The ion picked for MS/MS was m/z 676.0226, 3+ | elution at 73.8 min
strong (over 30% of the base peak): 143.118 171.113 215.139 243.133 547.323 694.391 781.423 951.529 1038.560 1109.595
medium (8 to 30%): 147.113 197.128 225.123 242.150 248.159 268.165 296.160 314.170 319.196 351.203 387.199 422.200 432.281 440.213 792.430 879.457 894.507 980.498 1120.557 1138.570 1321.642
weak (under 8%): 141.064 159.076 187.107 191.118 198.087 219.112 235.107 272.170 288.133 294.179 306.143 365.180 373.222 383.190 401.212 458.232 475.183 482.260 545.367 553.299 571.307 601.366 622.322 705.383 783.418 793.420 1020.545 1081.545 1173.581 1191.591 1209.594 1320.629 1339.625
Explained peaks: 147.113 y(1) +K, 248.159 y(2) +T, 319.196 y(3) +A, 432.281 y(4) +L, 545.367 y(5) +I, 705.383 y(6) +C(+57.02), 792.430 y(7) +S, 879.457 y(8) +S, 980.498 y(9) +T, 1081.545 y(10) +T, 1138.570 y(11) +G, 1209.594 y(12) +A, 171.113 b(2) +AV, 242.150 b(3) +A, 1321.642 b(14), 1120.557 y(11)-H2O, 1191.591 y(12)-H2O, 1320.629 y(13)-H2O, 458.232 b(5)-H2O, 143.118 a(2), 288.133 int AFS-H2O, 296.160 int LEA-H2O, 306.143 int AFS, 314.170 int LEA
Proposed sequence: AVAFSVLEAGTTSSC(+57.02)ILATK
Confidence: almost certain
Close rivals: -
Modified residues: carbamidomethylation on C15 | Chemical formula: C88H148N22O30S | Theoretical neutral mass: 2025.0452 Da | Mass error: +0.4 ppm | Cleavages seen: 14 of 19 | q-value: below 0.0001 | Protein match: PLC-like phosphodiesterase (SMACR_01498, A0A8S8ZHM2) | Residues: 446-465 | Order not shown by the fragments: A1-V2, F4-E8

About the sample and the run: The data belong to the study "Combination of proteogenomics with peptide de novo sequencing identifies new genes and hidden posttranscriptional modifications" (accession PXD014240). Sample organism: Sordaria macrospora. Sample conditions: strain: R19027 (wild type); genotype: wild type; genome: PRJNA391581; material: mycelium; time: 7 days; medium: BMM liquid medium; method: trypsin digestion, pH 8. Proteins were digested with trypsin.